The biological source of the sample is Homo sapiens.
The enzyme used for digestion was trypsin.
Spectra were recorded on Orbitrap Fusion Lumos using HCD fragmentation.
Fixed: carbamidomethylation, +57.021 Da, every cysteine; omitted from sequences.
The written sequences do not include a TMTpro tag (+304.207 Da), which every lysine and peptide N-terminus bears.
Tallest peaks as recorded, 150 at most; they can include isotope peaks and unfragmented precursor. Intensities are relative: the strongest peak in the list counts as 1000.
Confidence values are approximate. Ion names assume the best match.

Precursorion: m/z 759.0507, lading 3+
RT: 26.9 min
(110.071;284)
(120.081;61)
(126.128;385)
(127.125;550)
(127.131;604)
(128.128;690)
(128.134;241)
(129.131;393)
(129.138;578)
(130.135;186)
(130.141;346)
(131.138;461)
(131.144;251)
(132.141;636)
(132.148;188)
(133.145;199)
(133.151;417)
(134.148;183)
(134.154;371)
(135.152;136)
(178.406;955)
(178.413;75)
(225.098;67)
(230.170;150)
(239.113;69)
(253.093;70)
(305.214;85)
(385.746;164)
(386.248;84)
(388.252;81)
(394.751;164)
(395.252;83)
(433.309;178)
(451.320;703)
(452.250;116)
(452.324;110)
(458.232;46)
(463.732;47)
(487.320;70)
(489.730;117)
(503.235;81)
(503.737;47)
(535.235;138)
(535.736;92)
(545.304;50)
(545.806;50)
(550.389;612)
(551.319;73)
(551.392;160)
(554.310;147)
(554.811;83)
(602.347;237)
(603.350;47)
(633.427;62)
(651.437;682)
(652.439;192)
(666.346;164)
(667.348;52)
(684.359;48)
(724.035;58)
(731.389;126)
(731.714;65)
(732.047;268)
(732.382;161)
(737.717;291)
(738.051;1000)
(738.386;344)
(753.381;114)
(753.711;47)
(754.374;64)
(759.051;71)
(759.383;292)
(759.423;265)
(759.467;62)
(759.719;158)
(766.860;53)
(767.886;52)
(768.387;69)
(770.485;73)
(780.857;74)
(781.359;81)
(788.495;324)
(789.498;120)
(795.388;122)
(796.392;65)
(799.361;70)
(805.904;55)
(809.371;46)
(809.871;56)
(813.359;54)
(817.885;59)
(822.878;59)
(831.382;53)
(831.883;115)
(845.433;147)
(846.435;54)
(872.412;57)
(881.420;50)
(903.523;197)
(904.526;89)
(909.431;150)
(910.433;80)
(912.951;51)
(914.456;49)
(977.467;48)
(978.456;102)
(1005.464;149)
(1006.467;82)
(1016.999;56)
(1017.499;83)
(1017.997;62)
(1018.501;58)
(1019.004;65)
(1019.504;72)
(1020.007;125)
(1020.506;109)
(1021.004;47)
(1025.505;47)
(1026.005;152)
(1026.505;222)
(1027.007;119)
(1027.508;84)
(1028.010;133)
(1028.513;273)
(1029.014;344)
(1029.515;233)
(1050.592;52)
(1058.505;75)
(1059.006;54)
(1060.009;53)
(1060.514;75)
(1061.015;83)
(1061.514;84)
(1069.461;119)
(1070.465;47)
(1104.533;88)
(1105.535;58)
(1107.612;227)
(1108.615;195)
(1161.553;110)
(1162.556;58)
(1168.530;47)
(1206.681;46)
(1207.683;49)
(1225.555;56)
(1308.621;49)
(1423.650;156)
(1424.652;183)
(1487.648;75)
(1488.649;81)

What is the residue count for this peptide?
A total of 14 residues.

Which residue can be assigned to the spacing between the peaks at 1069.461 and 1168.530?
The step is 99.069; valine (V) has residue mass 99.068 and matches it.

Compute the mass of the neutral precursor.
2274.130 Da = 3 × (m/z − 1.00728).

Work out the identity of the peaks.
y(1) at 451.320; y(2) at 550.389; y(3) at 651.437; y(4) at 788.495; y(4)++ at 394.751; y(5) at 903.523; y(6) at 1050.592; y(7) at 1107.612; y(7)++ at 554.310; y(8) at 1206.681; b(1) at 452.250; b(2) at 551.319; b(3) at 666.346; b(4) at 795.388; b(5) at 909.431; b(6) at 1069.461; b(7) at 1168.530; b(8) at 1225.555; b(10) at 1487.648; y(1)-H2O at 433.309; y(3)-H2O at 633.427; y(4)-H2O at 770.485; y(4)-H2O++ at 385.746; y(7)-H2O++ at 545.304; b(2)-CH4SO at 487.320; b(3)-CH4SO at 602.347; b(4)-CH4SO at 731.389; b(5)-CH4SO at 845.433; b(6)-CH4SO at 1005.464; b(7)-CH4SO at 1104.533; b(8)-CH4SO at 1161.553; b(9)-CH4SO at 1308.621; b(10)-CH4SO at 1423.650; prec-CH4SO+++ at 737.717; prec-NH3+++ at 753.381; prec+++ at 759.051; H immonium at 110.071; F immonium at 120.081; tag ion at 305.214; tag reporter at 126.128; tag reporter at 127.125; tag reporter at 127.131; tag reporter at 128.128; tag reporter at 128.134; tag reporter at 129.131; tag reporter at 129.138; tag reporter at 130.135; tag reporter at 130.141; tag reporter at 131.138; tag reporter at 131.144; tag reporter at 132.141; tag reporter at 132.148; tag reporter at 133.145; tag reporter at 133.151; tag reporter at 134.148; tag reporter at 134.154; tag reporter at 135.152; y(4)-H2O++ isotope at 386.248; y(4)++ isotope at 395.252; y(1) isotope at 452.324; y(7)-H2O++ isotope at 545.806; y(2) isotope at 551.392; y(7)++ isotope at 554.811; b(3)-CH4SO isotope at 603.350; y(3) isotope at 652.439; b(3) isotope at 667.348; prec-NH3+++ isotope at 753.711; y(4) isotope at 789.498; b(4) isotope at 796.392; b(5)-CH4SO isotope at 846.435; y(5) isotope at 904.526; b(5) isotope at 910.433; b(6)-CH4SO isotope at 1006.467; b(6) isotope at 1070.465; b(7)-CH4SO isotope at 1105.535; y(7) isotope at 1108.615; b(8)-CH4SO isotope at 1162.556; y(8) isotope at 1207.683; b(10)-CH4SO isotope at 1424.652; b(10) isotope at 1488.649

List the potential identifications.
M(+15.99)VDENCVGFDHTVK
Estimated confidence: 99%

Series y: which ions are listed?
y1, y2, y3, y4, y5, y6, y7 and y8.

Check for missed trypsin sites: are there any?
Count: 0.

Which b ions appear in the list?
b1, b2, b3, b4, b5, b6, b7, b8 and b10.

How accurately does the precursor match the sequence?
Error in ppm: +1.4 (calculated m/z 759.0496).